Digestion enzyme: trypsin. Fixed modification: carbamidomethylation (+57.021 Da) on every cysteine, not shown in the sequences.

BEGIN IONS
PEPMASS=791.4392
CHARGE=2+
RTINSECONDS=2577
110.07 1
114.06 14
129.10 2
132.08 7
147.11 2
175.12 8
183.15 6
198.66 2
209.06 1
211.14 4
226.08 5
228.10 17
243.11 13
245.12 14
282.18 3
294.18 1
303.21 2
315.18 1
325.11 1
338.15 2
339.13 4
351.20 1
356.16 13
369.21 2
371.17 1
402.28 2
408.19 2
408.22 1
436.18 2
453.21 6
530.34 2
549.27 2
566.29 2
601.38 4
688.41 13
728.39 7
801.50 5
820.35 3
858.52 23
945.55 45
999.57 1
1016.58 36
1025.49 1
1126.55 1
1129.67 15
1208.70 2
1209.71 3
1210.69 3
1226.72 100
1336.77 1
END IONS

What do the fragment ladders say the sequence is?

The precursor appears at m/z 791.4392 with charge 2+; its neutral mass is 1580.864 Da.

We read the y series from the C-terminus, starting from water plus a proton (19.018):
y1 175.12: +156.10 = R
y2 303.21: +128.09 = K
y3 402.28: +99.07 = V
y4 530.34: +128.06 = Q
y5 601.38: +71.04 = A
y6 688.41: +87.03 = S
y7 801.50: +113.09 = L/I
y8 858.52: +57.02 = G
y9 945.55: +87.03 = S
y10 1016.58: +71.03 = A
y11 1129.67: +113.09 = L/I
y12 1226.72: +97.05 = P
What remains between the final y ion and the whole peptide (MH+)? 355.15 = an open gap

From the N-terminus, the b series, with one proton (1.007) as its origin:
b1 114.06: +113.05 = A with the terminal +42.01
b2 228.10: +114.04 = N
b3 356.16: +128.06 = Q
b4 453.21: +97.05 = P
b5 566.29: +113.08 = L/I

So the match is (ac)-ANQPLASGLSAQVKR, and its mass works out to 1580.863 Da. These steps cannot tell L from I.

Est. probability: 99%
Annotation:
175.12,y1+
303.21,y2+
402.28,y3+
530.34,y4+
601.38,y5+
688.41,y6+
801.50,y7+
858.52,y8+
945.55,y9+
1016.58,y10+
1129.67,y11+
1226.72,y12+
114.06,b1+
228.10,b2+
356.16,b3+
453.21,b4+
566.29,b5+
1208.70,y12-H2O+
1336.77,y13-H2O+
338.15,b3-H2O+
339.13,b3-NH3+
436.18,b4-NH3+
549.27,b5-NH3+
183.15,int PL-CO
211.14,int PL
243.11,int NQ
282.18,int PLA
369.21,int PLAS
1209.71,y12-H2O+ M+1